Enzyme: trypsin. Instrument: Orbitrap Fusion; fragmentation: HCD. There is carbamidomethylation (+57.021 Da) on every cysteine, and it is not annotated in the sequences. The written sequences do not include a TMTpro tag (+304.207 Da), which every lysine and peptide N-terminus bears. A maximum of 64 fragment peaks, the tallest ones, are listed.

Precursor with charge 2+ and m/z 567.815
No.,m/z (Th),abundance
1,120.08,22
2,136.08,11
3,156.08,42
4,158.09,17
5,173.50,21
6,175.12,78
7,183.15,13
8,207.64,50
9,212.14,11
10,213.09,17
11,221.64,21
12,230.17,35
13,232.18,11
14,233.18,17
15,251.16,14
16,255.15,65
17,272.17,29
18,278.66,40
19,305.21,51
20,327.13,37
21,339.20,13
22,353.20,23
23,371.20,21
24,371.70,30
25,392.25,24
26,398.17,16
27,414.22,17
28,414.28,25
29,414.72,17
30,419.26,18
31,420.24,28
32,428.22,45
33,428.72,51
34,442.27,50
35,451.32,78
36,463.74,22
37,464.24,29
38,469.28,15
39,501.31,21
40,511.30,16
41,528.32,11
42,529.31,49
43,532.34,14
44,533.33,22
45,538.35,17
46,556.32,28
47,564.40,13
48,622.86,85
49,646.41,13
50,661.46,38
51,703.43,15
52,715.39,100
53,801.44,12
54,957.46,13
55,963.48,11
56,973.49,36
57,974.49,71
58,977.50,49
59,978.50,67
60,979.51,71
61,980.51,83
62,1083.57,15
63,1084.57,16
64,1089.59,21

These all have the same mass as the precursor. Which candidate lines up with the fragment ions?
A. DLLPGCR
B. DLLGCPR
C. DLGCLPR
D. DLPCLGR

It is B, DLLGCPR. Ion types: b and y; matched: 5 for A, 7 for B, 5 for C and 4 for D.

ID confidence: confident, 98%
Fragment ions:
ion	m/z
y1-NH3	158.09
y1	175.12
y2-NH3	255.15
y2	272.17
cleaved tag	305.21
a1	392.25
b1	420.24
b2	533.33
b3	646.41
b4	703.43
y6	715.39